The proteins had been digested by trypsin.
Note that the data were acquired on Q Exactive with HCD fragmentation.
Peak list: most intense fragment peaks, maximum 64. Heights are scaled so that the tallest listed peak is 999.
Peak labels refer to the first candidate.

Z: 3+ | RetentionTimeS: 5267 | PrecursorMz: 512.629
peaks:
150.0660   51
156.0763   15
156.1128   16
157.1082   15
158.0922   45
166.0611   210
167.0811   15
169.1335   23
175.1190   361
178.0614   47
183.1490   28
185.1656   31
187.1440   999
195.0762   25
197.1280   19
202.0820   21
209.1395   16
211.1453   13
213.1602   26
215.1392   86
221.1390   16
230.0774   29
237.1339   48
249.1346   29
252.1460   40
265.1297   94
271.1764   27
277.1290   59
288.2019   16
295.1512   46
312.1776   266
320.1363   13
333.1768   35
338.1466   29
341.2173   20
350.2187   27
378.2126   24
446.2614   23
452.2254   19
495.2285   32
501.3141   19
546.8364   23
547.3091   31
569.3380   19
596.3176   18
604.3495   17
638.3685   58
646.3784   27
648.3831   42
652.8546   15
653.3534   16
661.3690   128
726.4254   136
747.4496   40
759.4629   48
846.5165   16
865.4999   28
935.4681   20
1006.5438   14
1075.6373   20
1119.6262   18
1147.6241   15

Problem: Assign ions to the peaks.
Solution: [(157.1082, "y1-H2O"), (158.0922, "y1-NH3"), (175.1190, "y1"), (183.1490, "internal PL-CO"), (185.1656, "internal VI-CO"), (187.1440, "a2"), (197.1280, "b2-H2O"), (202.0820, "internal NS(fo)-CO"), (211.1453, "internal PL"), (213.1602, "internal VI"), (215.1392, "b2"), (230.0774, "internal NS(fo)"), (271.1764, "y2-NH3"), (288.2019, "y2"), (341.2173, "internal QVI"), (546.8364, "y9²⁺"), (604.3495, "y10²⁺"), (652.8546, "y11-NH3²⁺"), (653.3534, "y11-NH3²⁺ iso1"), (661.3690, "y11²⁺"), (726.4254, "y6"), (865.4999, "y7-NH3"), (1075.6373, "y9-NH3")]

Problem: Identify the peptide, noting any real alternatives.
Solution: TINS(fo)PLRPNQVIR
How sure: 90%

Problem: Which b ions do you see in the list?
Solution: b2.